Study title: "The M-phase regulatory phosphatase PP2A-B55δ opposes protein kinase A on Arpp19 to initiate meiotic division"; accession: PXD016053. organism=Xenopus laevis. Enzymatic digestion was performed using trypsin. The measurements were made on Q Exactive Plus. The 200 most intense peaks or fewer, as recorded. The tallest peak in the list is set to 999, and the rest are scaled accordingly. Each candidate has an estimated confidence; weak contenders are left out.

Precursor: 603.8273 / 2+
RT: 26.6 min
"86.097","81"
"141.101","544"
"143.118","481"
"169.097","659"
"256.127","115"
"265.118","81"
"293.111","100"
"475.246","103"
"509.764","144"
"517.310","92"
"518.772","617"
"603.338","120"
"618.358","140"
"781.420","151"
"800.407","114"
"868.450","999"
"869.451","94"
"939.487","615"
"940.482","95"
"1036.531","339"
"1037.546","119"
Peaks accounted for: 517.310 -> y4; 618.358 -> y5; 781.420 -> y6; 868.450 -> y7; 939.487 -> y8; 1036.531 -> y9; 518.772 -> y9^2+; 509.764 -> y9-H2O^2+; 800.407 -> b8-H2O; 143.118 -> a2; 141.101 -> int PA-CO; 169.097 -> int PA; 256.127 -> int PAS; 265.118 -> int YT; 86.097 -> imm. L/I; 869.451 -> y7 M+1; 940.482 -> y8 M+1
Top candidate: AVPASYTQTLR (prob. 99%)
Modifications: none
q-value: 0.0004
Observed mass: 1205.640 Da
Order taken from the database: A1-V2, Q8-R11